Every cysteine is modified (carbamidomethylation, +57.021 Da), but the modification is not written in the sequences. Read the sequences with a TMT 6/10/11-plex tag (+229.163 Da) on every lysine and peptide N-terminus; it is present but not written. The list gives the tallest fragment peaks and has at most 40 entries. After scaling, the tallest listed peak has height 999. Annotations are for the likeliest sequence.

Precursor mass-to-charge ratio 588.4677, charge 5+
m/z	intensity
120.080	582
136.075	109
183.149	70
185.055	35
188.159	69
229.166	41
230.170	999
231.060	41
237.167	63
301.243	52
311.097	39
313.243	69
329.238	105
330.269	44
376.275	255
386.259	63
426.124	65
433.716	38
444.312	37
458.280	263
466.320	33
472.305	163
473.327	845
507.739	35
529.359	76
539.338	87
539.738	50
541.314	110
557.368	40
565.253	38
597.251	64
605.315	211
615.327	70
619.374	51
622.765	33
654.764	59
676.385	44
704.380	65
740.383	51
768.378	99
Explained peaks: 376.275 [y1]; 473.327 [y2]; 237.167 [y2++]; 529.359 [y5++]; 329.238 [b1]; 458.280 [b2]; 605.315 [b3]; 768.378 [b4]; 541.314 [b3-CH4SO]; 704.380 [b4-CH4SO]; 301.243 [a1]; 740.383 [a4]; 231.060 [internal DD]; 444.312 [internal NK-CO]; 472.305 [internal NK]; 619.374 [internal FNK]; 120.080 [Imm-F]; 136.075 [Imm-Y]; 230.170 [tag ion]
Sequences that fit:
1. VEM[Oxidation]YS[Phospho]GS[Phospho]DDDDDFNKLPK 85%
2. none of these 15%
Mods: oxidation on M3, phosphorylation on S5 and phosphorylation on S7
Matched intensity: 79%
Bond coverage: 7 of 17
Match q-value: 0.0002
Protein: Eukaryotic translation initiation factor 5B (EIF5B, O60841)
Position in protein: 131-148
Observed mass: 2937.302 Da

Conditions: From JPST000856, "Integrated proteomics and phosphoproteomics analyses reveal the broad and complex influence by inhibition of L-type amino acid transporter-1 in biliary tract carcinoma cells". Organism of origin: Homo sapiens. Experimental condition: strain: KKU-100; material: biliary tract cancer cells; extract: IMAC phosphopeptide enrichment. Digestion was done with trypsin. Mass spectrometer used: Q Exactive.